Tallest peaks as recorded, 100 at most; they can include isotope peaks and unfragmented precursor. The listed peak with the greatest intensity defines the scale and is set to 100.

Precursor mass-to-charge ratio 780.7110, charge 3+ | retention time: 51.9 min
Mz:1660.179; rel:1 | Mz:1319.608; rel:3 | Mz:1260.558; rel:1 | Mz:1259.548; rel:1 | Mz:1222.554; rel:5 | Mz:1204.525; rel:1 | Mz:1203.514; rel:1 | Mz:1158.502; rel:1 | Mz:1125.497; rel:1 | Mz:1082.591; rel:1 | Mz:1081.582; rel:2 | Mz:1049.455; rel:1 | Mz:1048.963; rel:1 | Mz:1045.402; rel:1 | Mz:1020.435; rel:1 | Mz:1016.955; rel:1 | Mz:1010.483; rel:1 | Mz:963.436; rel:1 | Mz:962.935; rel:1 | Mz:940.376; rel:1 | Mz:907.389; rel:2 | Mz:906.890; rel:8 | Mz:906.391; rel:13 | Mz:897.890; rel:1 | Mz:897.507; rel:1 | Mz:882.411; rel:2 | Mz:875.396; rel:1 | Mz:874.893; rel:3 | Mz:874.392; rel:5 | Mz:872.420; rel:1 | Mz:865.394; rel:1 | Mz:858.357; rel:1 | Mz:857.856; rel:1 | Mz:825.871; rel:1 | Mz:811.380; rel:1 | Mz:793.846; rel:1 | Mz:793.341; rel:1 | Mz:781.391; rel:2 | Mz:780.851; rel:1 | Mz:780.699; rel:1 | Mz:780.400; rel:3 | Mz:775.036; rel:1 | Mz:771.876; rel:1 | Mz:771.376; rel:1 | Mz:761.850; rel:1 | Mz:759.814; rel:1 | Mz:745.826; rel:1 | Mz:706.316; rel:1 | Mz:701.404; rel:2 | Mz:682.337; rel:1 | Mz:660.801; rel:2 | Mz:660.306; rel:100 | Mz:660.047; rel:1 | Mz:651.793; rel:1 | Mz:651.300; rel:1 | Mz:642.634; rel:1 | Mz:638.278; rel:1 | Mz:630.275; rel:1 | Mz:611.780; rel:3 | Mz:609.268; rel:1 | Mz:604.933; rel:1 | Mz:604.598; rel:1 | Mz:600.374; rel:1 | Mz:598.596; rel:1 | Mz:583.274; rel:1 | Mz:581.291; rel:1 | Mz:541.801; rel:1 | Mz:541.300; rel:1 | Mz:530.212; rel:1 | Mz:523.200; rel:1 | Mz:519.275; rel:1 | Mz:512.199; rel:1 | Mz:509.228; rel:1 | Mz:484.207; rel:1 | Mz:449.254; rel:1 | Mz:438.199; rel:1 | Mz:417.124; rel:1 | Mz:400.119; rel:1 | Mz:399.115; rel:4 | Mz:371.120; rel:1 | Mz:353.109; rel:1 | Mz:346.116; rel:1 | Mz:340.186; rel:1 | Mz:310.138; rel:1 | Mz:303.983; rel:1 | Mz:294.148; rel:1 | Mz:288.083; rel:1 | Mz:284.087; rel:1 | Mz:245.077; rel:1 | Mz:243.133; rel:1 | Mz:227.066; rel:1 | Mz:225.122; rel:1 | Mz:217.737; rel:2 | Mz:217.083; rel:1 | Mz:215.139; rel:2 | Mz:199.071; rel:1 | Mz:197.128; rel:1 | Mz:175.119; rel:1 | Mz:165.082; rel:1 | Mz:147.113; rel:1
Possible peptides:
- MEFHDQQELTPSPAEPLDKK (prob. 60%)
Labelled peaks:
* 147.113 = y1
* 600.374 = y5
* 897.507 = y8
* 449.254 = y8++
* 1081.582 = y10
* 541.300 = y10++
* 1045.402 = b8
* 523.200 = b8++
* 1158.502 = b9
* 1259.548 = b10
* 630.275 = b10++
* 761.850 = b13-H2O++
* 775.036 = parent-NH3+++
* 541.801 = y10++ isotope
* 1082.591 = y10 isotope
* 1260.558 = b10 isotope
Another precursor seems to contribute: ELPPDQAEYC[+57.0215]IAR [z=2] - y1 175.119, b2 243.133, b3 340.186, y4 519.275, y5 682.337, y6 811.380, y7 882.411, y9 1125.497, y10 1222.554, y11 1319.608

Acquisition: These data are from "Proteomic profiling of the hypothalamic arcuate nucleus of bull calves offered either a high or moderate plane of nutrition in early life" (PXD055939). The origin of the sample is Bos taurus. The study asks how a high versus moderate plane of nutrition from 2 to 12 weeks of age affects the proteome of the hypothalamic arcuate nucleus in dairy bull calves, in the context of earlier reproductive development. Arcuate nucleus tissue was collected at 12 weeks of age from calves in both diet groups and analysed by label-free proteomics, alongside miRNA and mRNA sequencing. The sample: material: hypothalamic arcuate nucleus. Digested with trypsin. MS/MS on Q Exactive HF, fragmentation by HCD.